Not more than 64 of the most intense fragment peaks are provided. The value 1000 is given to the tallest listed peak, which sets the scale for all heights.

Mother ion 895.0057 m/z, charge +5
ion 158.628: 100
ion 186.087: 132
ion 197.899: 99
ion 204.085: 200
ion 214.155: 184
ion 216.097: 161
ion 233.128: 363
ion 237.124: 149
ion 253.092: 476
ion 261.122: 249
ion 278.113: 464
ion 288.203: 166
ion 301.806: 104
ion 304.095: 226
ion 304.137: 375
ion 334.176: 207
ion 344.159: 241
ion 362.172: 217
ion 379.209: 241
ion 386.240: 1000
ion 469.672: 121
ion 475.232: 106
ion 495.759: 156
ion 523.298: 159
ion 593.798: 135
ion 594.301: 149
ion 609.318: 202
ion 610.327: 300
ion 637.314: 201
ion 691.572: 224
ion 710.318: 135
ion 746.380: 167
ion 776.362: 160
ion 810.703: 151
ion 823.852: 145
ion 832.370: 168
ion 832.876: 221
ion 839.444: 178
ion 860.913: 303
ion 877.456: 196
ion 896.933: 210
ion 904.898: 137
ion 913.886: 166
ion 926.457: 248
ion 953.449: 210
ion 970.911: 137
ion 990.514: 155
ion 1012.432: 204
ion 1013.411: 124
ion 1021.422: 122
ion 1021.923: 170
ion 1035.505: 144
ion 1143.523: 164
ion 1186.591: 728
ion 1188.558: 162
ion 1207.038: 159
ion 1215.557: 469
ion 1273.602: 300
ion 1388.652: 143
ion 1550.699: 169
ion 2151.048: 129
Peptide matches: {"QIHMVHKPDDDTDMYNTPYTYNAGLYNSPYSTQSHPAAK": 0.90}
Precursor mass error: -0.8 ppm
Explained intensity: 68%
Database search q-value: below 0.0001
Ion assignments:
  186.09 int. NA
  214.16 a(2)
  216.10 int. NT
  233.13 int. PY-28
  261.12 int. PY
  278.11 int. YN
  334.18 int. GLY
  344.16 int. TPY-18
  362.17 int. TPY
  379.21 b(3)
  386.24 y(4)
  523.30 y(5)
  593.80 y(11)^2
  594.30 y(11)^2 M+1
  609.32 b(5)
  610.33 y(6)
  637.31 y(12)^2
  746.38 b(6)
  810.70 y(22)^3
  823.85 b(14)-17^2
  832.37 b(14)^2
  832.88 b(14)^2 M+1
  839.44 y(8)
  860.91 y(16)^2
  904.90 b(15)-18^2
  913.89 b(15)^2
  926.46 y(9)
  953.45 y(18)^2
  970.91 b(16)^2
  1012.43 b(17)-18^2
  1021.42 b(17)^2
  1021.92 b(17)^2 M+1
  1186.59 y(11)
  1207.04 y(22)-17^2
  1215.56 y(22)^2
  1273.60 y(12)
  1550.70 y(14)

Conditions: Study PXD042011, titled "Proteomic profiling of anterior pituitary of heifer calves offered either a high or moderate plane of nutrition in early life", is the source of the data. Sample from Bos taurus. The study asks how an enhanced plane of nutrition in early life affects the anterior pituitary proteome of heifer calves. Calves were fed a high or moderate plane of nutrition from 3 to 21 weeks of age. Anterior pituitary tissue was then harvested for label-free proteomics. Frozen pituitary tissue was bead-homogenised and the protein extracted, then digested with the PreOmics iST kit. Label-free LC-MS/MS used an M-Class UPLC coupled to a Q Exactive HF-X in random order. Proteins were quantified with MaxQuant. Conditions of this sample: material: anterior pituitary; time: 21 weeks of age. The protein sample was treated with trypsin for digestion. Fragmentation mode: HCD.